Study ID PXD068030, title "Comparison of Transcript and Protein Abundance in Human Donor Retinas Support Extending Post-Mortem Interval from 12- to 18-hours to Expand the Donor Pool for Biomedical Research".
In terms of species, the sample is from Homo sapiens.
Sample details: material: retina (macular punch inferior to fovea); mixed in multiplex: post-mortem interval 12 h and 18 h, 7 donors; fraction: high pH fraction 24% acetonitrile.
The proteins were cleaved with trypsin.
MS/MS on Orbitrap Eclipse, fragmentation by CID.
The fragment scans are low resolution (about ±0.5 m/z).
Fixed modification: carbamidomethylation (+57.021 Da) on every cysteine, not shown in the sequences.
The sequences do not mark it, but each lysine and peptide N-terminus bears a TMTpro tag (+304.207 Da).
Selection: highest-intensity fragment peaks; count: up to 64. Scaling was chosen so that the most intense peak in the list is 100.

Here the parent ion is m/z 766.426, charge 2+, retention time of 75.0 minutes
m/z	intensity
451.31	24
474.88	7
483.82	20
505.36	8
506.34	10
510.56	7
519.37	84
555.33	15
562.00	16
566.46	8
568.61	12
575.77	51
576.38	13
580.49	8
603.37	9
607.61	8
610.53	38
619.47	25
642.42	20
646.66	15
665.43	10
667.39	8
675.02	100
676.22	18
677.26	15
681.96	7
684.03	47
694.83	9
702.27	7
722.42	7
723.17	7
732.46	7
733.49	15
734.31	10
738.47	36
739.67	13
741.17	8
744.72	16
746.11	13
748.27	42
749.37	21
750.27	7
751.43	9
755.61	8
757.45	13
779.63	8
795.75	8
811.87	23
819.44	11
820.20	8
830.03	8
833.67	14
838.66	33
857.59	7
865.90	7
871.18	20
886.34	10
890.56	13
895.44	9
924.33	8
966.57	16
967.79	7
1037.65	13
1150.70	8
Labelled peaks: y8 (890.56), b2 (555.33), b3 (642.42), b5 (838.66), b6 (966.57), b7 (1037.65), b7^2+ (519.37), b8 (1150.70), b8^2+ (575.77), b10^2+ (684.03), b4-NH3 (722.42), p-H2O^2+ (757.45)
Candidate sequences: {"HISPVQALSEF": 0.99}
Mods: only the fixed ones
Chemical formula: C64[13C]7H111N15[15N]2O20
Monoisotopic mass: 1530.8367 Da
Share of listed intensity explained: 29%
Bonds covered: 7 of 10
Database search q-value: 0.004
Protein: Catenin alpha-2 (CTNNA2, P26232)
Position in protein: 937-947
Taxon: Homo sapiens
Stretches of unproven order: H1-I2, P4-V5, S9-E10